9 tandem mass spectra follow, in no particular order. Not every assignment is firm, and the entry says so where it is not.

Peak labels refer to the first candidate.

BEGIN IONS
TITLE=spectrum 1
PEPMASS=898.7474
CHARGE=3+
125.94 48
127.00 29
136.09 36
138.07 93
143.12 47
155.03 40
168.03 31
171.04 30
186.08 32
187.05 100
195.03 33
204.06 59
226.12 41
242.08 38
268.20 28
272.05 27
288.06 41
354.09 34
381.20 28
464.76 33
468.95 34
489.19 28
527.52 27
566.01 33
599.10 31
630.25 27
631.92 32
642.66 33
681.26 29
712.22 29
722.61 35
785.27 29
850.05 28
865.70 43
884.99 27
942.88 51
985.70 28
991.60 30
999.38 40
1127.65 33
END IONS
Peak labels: nothing assigned
Candidate: no peptide assigned

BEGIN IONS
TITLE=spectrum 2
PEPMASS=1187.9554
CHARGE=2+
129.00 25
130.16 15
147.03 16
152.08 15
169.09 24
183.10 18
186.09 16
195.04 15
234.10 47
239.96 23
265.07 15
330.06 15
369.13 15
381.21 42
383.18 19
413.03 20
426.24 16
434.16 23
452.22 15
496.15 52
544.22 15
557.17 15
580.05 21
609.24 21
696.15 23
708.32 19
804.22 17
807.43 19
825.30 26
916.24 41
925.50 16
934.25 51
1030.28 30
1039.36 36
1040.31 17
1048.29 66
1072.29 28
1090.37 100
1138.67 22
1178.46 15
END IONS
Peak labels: nothing assigned
Candidate: not identified

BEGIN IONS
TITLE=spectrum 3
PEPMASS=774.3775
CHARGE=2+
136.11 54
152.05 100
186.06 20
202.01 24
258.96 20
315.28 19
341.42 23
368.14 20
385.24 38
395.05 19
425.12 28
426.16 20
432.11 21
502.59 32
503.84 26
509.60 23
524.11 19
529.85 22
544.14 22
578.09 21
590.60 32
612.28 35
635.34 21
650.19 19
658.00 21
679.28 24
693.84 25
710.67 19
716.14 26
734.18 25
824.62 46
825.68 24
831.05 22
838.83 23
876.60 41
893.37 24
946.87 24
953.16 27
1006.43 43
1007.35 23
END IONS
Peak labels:
- y(3), 385.24
- y(5), 612.28
- y(7), 824.62
- b(2), 202.01
- b(3), 315.28
- y(3)-NH3, 368.14
- y(8)-H3PO4, 893.37
- y(9)-H3PO4, 1006.43
- y(9)-H3PO4 2+, 503.84
- y(7) M+1, 825.68
- y(9)-H3PO4 M+1, 1007.35
Candidate: SNLELS(+79.97)PDNLPLR (99%)
Mods: phosphorylation on S6 | Bond coverage: 5 of 12 | Order not fixed by the main ion series: S1-N2, E4-S6, P7-D8, N9-L10, P11-R13

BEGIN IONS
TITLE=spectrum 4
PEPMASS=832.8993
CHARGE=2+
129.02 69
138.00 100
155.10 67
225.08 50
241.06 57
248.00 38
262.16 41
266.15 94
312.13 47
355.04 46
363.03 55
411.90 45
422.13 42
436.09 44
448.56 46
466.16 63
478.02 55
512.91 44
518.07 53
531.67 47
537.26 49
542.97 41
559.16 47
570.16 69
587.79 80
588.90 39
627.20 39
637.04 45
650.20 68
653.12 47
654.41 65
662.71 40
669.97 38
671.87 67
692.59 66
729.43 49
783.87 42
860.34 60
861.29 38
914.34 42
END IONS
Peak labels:
- y(2), 262.16
- y(3), 363.03
- y(6), 650.20
- y(8), 860.34
- b(2), 266.15
- b(4), 466.16
- b(5), 537.26
- y(1)-H2O, 129.02
- b(2)-H2O, 248.00
- parent-H3PO4 2+, 783.87
- y(8) M+1, 861.29
Candidate: HQTVAS(+79.97)TPLTSVTDK (60%); or HQTVAST(+79.97)PLTSVTDK (35%)
The doubt is over which residue is modified.

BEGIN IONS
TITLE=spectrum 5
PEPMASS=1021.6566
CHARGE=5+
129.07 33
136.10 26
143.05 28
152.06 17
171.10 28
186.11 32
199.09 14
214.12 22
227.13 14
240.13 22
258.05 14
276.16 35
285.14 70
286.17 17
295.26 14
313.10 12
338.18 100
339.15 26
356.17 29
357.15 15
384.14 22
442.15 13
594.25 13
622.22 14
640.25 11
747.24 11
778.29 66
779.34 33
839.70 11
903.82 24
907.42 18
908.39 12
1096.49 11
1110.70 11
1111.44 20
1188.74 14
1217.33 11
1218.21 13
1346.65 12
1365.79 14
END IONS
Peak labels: nothing assigned
Candidate: none found

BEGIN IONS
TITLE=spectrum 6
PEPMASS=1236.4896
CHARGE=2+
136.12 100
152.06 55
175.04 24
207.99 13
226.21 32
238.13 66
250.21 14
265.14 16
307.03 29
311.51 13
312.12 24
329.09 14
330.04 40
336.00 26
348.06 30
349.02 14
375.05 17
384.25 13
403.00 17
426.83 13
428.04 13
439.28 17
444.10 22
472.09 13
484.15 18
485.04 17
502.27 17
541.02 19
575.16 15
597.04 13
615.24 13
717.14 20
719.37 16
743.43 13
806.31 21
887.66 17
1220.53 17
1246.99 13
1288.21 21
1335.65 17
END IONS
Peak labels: nothing assigned
Candidate: no confident match

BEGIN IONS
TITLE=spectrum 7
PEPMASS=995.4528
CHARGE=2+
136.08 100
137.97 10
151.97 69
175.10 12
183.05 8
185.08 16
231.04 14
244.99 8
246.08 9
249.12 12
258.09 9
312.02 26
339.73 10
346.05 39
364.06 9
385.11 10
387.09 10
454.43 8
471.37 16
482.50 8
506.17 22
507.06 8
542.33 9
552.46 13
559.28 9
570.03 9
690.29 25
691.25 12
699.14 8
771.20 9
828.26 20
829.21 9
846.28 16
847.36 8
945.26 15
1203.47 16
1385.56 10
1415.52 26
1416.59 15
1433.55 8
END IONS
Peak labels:
- y(1), 175.10
- y(2), 312.02
- y(4), 506.17
- b(3), 364.06
- y(8)-H3PO4, 846.28
- y(9)-H3PO4, 945.26
- y(11)-H3PO4, 1203.47
- y(13)-H3PO4, 1415.52
- b(2)-H2O, 183.05
- b(3)-H2O, 346.05
- immonium Y, 136.08
- y(4) M+1, 507.06
- y(8)-H3PO4 M+1, 847.36
Candidate: ISYIPDEEVSSPS(+79.97)PPHR (50%); or ISYIPDEEVSS(+79.97)PSPPHR (45%)
The doubt is over which residue is modified.

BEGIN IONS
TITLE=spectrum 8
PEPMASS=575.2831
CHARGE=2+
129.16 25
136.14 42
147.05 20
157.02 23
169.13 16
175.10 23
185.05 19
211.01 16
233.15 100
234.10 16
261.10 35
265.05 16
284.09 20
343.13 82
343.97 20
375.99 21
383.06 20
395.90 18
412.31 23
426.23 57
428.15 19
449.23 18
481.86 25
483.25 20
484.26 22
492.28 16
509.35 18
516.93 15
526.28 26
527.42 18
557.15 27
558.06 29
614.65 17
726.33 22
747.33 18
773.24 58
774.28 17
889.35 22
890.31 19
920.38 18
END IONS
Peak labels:
- y(1), 147.05
- y(3), 343.13
- y(6), 726.33
- y(7), 889.35
- b(2), 261.10
- y(4)-H3PO4, 426.23
- a(2), 233.15
- parent-H3PO4 2+, 526.28
- immonium Y, 136.14
Candidate: IFYTTT(+79.97)PVK (90%); or IFYTT(+79.97)TPVK (5%)
The doubt is over which residue is modified.
Mods: phosphorylation on T6 | Bond coverage: 4 of 8 | Order not fixed by the main ion series: I1-F2, T4-T6, P7-V8

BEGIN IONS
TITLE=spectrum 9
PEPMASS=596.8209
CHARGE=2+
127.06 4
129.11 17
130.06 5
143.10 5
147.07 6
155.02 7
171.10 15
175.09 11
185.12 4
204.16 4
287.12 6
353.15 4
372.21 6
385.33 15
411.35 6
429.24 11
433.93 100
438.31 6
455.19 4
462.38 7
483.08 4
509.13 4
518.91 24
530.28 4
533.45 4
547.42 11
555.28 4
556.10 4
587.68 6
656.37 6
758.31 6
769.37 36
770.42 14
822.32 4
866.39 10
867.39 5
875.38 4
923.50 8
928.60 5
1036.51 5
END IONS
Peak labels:
- y(1), 175.09
- y(4), 656.37
- y(5), 769.37
- y(5) 2+, 385.33
- y(6), 866.39
- y(6) 2+, 433.93
- a(2), 185.12
- parent-H3PO4 2+, 547.42
- y(5) M+1, 770.42
- y(6) M+1, 867.39
Candidate: VLLPINT(+79.97)WR selected as M+1 (40%); or REFQLGESVK (10%)

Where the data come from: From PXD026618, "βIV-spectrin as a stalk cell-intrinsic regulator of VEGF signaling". Sample species: Mus musculus. These spectra were measured on Orbitrap Fusion Lumos. Fragment m/z values are accurate only to about 0.5.